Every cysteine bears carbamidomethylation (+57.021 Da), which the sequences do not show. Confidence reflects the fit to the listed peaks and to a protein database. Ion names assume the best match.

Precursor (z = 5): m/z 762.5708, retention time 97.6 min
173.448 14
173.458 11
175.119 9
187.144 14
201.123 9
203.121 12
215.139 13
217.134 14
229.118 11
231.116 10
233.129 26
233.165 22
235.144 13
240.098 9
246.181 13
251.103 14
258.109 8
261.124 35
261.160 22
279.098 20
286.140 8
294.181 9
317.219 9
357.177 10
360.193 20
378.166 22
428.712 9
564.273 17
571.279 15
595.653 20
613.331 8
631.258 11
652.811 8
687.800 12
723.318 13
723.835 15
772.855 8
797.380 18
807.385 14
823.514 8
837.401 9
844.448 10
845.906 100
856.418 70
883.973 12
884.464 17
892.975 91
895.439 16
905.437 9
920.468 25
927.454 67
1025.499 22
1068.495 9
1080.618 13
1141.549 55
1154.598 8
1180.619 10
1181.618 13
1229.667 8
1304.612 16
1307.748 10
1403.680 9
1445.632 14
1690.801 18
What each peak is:
y2	246.181
y3	317.219
y14++	797.380
y15	1690.801
y15++	845.906
y15+++	564.273
y16++	895.439
y18++	1025.499
b5	613.331
b8	856.418
b8++	428.712
b9	927.454
b11	1141.549
b11++	571.279
b12	1304.612
b12++	652.811
b13	1403.680
y15-NH3++	837.401
int. VE-CO	201.123
int. VE	229.118
int. PY-CO	233.129
int. EQ-H2O	240.098
int. DY-CO	251.103
int. EQ	258.109
int. PY	261.124
int. DY	279.098
int. DAV	286.140
int. VEQ	357.177
int. PYV	360.193
int. VDY	378.166
Possible sequences: {"VIRDEAGDAVDYVVEQPYVPFGNNDDRTDELAVK": "highly likely"}
PTMs: none
Elemental formula: C166H254N44O59
Calculated mass: 3807.8228 Da
Bond coverage: 12 of 33
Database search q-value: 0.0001
From protein: Formate acetyltransferase (pflB, D5RDZ7)
Residues: 535-568
Species: Fusobacterium nucleatum

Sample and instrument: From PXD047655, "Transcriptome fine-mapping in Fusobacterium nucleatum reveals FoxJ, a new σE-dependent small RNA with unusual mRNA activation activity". The sample under study is from Fusobacterium nucleatum subsp. nucleatum ATCC 23726. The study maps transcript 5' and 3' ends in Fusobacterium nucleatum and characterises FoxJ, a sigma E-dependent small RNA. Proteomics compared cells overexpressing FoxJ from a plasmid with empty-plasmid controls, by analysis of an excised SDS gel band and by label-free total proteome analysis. Conditions of this sample: strain: ATCC 23726; material: cells; genome: NZ_CP028109.1. The peptides result from digestion with trypsin. Mass spectrometer: Orbitrap Fusion. Fragmentation method: HCD.